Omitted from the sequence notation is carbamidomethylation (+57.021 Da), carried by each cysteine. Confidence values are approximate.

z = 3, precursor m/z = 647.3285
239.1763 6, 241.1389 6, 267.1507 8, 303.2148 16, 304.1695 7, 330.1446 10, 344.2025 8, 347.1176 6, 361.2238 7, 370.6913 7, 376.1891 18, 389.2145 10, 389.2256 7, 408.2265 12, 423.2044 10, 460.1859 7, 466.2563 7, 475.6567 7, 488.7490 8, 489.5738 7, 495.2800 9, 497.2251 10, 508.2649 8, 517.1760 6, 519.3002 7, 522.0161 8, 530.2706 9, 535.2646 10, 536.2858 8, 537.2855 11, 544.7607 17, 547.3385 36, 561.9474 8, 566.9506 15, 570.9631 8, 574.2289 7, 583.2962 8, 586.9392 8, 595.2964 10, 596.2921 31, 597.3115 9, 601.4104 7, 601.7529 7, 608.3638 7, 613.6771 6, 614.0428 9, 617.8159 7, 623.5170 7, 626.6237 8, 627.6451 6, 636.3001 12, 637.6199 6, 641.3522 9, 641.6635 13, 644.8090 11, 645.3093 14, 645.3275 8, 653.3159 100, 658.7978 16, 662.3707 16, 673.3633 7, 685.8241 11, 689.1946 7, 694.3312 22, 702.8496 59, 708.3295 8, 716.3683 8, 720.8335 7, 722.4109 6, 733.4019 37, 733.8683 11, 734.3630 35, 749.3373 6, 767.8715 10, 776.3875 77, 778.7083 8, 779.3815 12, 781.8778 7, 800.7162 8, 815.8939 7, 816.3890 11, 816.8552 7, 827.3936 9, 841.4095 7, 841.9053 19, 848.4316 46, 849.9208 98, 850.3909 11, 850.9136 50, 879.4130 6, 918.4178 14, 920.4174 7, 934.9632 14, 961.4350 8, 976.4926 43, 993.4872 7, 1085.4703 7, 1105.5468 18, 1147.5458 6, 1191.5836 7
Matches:
#1 AGIFFVNSQQDADMLKR (confidence 99%)
Mass error: +0.8 ppm
Share of listed intensity explained: 51%
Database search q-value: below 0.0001
Assignments:
303.2148: y2
330.1446: int NSQ
361.2238: a4
389.2145: b4
408.2265: int IFF
488.7490: y8++
536.2858: b5
547.3385: y4
566.9506: y14+++
596.2921: y10++
641.6635: p-NH3+++
644.8090: y11-NH3++
645.3093: y11-NH3++ M+1
653.3159: y11++
662.3707: y5
694.3312: y12-NH3++
702.8496: y12++
716.3683: y6-NH3
733.4019: y6
767.8715: y13-NH3++
776.3875: y13++
841.4095: y14-NH3++
848.4316: y7
849.9208: y14++
934.9632: y16++
976.4926: y8
1191.5836: y10

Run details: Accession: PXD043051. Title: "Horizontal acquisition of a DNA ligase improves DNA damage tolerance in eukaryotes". The sample analysed here came from Adineta vaga. Sample details: material: whole animal soluble protein extract. Digestion enzyme: trypsin. Measured on timsTOF Pro.